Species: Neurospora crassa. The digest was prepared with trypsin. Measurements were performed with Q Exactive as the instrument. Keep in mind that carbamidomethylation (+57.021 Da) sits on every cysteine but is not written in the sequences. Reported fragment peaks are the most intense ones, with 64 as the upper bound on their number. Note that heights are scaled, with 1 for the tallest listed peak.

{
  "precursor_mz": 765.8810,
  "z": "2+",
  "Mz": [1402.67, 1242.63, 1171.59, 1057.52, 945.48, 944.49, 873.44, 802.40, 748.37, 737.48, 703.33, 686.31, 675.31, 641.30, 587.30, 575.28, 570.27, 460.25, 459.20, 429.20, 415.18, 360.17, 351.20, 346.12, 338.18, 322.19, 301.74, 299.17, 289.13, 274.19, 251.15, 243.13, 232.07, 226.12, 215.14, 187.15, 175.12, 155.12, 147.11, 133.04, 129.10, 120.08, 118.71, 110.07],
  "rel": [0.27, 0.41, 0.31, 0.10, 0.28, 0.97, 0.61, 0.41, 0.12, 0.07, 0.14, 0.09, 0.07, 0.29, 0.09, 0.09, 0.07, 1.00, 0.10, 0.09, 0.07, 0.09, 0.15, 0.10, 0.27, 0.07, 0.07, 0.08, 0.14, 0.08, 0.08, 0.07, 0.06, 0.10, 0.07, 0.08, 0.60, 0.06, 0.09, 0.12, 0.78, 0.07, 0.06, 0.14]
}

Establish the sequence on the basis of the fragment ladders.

The precursor at m/z 765.8810, charge 2+, has a neutral mass of 1529.747 Da.

Reading the y ions from the C-terminus, with water plus a proton (19.018) as the start:
y1 175.12: +156.10 = R
y 460.25: +285.13 = tentatively E + R, or V + W, order unknown
y 575.28: +115.03 = D
y 703.33: +128.05 = Q
y 802.40: +99.07 = V
y 873.44: +71.04 = A
y 944.49: +71.05 = A
y 1402.67: +458.18 = a gap of unknown composition
Spacing between the final y ion and MH+: 128.08 = K

The b-ion series, read from the N-terminus, with a start of 1.007 (one proton):
b2 289.13: +288.12 = tentatively C(+57.02) + K, order unknown
b3 360.17: +71.04 = A
b5 587.30: +227.13 = tentatively A + R, or L/I + N, or Q + V, order unknown

Given the precursor mass, the b ion at 289.13 and the y ion at 1402.67 break bonds that are 160.04 apart: C(+57.02)

Partial sequence: KCA(227.13 Da)AAVQD(285.13 Da)R.

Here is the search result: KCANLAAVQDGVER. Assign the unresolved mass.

- NL: calculated 227.127, observed 227.13
- GVE: calculated 285.132, observed 285.13
Peptide mass: 1529.762 Da (calculated).

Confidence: 90%
Fragment annotation: y1 = 175.12; y4 = 460.25; y5 = 575.28; y6 = 703.33; y7 = 802.40; y8 = 873.44; y9 = 944.49; y11 = 1171.59; y12 = 1242.63; y13 = 1402.67; b2 = 289.13; b3 = 360.17; b5 = 587.30; y6-NH3 = 686.31; b5-NH3 = 570.27; b6-NH3 = 641.30; CA internal = 232.07; ANL internal = 299.17; CAN internal = 346.12; CANL internal = 459.20; C(cam) immonium = 133.04